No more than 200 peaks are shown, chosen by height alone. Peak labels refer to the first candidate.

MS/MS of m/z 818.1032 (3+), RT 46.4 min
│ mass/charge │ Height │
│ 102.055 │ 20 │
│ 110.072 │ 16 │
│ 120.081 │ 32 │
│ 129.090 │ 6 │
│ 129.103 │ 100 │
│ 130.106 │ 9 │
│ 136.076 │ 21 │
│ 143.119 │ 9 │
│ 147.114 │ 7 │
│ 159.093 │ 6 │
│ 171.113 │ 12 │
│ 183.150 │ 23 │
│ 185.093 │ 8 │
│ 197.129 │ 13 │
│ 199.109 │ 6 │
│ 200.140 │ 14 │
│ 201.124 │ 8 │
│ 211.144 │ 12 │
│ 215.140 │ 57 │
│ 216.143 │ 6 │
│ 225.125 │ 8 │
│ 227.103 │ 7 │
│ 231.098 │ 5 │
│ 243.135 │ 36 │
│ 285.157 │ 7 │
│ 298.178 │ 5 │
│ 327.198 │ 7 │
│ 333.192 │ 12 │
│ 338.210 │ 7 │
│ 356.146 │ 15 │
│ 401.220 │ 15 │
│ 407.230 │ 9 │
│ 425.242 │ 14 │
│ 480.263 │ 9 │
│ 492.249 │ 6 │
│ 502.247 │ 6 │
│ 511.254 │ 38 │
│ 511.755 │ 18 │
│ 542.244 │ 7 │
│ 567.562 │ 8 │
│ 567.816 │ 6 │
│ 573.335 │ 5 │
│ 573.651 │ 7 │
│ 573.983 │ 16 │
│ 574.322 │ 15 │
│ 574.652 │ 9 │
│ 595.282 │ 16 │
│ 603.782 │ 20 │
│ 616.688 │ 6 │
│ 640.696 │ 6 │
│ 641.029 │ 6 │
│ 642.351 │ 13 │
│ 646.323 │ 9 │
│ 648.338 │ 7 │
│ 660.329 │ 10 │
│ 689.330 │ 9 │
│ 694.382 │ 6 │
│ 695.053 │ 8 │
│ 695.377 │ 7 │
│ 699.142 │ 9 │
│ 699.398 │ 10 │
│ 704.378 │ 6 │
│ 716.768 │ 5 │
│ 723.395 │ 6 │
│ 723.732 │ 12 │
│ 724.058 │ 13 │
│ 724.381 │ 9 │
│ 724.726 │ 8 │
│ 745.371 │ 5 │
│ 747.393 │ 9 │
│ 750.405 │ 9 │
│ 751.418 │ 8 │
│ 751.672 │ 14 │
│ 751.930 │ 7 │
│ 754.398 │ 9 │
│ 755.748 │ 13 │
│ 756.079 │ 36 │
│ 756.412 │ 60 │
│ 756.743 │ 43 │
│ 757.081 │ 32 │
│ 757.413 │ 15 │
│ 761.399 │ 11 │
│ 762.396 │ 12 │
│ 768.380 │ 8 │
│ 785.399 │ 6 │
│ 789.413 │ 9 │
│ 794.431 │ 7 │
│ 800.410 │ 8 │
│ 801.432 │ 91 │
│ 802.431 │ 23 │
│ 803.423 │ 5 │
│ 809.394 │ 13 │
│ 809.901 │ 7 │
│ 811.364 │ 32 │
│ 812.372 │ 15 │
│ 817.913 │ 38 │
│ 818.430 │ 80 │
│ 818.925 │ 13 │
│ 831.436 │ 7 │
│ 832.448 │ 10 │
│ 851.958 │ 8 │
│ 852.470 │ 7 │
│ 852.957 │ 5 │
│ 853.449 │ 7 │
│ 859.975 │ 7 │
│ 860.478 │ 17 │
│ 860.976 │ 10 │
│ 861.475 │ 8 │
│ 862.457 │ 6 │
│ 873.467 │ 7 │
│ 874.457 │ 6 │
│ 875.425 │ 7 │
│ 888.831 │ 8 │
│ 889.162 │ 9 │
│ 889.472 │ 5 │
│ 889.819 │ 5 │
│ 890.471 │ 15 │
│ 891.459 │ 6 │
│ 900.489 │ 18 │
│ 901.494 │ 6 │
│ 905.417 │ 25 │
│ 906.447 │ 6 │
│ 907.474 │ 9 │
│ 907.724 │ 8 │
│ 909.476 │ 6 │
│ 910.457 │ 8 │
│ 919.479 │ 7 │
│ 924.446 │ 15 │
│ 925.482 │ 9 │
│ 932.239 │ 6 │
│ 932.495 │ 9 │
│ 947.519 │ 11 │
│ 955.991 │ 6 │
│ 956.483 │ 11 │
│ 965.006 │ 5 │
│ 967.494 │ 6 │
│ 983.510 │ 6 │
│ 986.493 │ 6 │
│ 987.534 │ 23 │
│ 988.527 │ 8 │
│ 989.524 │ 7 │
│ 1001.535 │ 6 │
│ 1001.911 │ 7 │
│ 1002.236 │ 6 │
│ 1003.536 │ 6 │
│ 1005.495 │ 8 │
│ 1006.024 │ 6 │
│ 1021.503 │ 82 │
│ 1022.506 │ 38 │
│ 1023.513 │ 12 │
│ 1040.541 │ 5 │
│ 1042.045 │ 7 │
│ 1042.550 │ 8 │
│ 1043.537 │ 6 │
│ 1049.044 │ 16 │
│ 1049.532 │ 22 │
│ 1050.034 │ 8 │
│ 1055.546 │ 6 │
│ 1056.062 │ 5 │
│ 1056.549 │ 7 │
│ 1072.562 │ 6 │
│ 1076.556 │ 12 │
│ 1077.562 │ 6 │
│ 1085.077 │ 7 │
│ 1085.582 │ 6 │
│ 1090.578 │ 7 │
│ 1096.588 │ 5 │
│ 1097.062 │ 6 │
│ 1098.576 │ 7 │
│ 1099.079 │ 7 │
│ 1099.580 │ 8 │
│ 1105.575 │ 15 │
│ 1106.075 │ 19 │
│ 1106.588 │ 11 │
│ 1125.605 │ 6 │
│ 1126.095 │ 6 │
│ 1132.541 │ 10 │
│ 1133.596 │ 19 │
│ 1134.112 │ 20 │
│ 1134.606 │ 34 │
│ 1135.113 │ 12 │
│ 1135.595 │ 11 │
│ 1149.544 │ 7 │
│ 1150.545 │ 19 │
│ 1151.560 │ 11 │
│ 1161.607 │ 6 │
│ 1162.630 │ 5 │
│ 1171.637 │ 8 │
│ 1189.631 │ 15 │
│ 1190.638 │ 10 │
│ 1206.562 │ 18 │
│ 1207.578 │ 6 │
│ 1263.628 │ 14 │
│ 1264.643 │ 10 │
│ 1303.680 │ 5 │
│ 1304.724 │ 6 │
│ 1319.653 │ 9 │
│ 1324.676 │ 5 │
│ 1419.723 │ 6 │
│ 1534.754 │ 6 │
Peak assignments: 102.055: a1; 120.081: immonium F; 129.103: y1-H2O; 130.106: y1-H2O isotope; 147.114: y1; 159.093: immonium W; 215.140: a2; 216.143: a2 isotope; 225.125: b2-H2O; 243.135: b2; 298.178: internal-PLS; 333.192: y2; 338.210: b3-H2O; 425.242: b4-H2O; 480.263: y3; 492.249: internal-TFKD; 502.247: y8-H2O 2+; 511.254: y8 2+; 511.755: y8 2+ isotope; 542.244: internal-PLSED; 595.282: y4; 756.412: b14-NH3 2+; 811.364: y6; 812.372: y6 isotope; 906.447: y7-H2O; 924.446: y7; 955.991: y16 2+; 1021.503: y8; 1022.506: y8 isotope; 1023.513: y8 2nd isotope; 1049.044: y18 2+; 1072.562: b10-H2O; 1090.578: b10; 1097.062: y19-NH3 2+; 1105.575: y19 2+; 1106.075: y19 2+ isotope; 1132.541: y9-H2O; 1150.545: y9; 1171.637: b11-H2O; 1263.628: y10; 1419.723: y12; 1534.754: y13
Peptide matches: {"EILSVTFKDGVLEPLSEDFWK": 0.90}
Calculated monoisotopic mass: 2451.2573 Da; Error: +12.4 ppm; Matched intensity: 32%; Protein: DNA polymerase, beta-like region (MMP1230, Q6LXW6); Protein positions: 176-196; Species: Methanococcus maripaludis; Measured neutral mass: 2451.288 Da
Probable second peptide in the scan: QDLRDNYPFGIFSVPMGEIVR, charge 3, m/z 818.42; its peaks: 573.335: y5; 704.378: y6; 801.432: y7; 905.417: b7; 987.534: y9; 1134.606: y10; 1206.562: b10

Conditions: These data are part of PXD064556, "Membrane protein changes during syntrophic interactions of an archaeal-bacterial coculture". The study's record names Nitratidesulfovibrio vulgaris str. Hildenborough and Methanococcus maripaludis S2. The sample: treatment: monoculture; material: whole cells; medium: CCMA medium, anaerobic, 37 °C; time: stationary phase. The digestion used trypsin. Fragmentation: HCD; instrument: Orbitrap Exploris 480.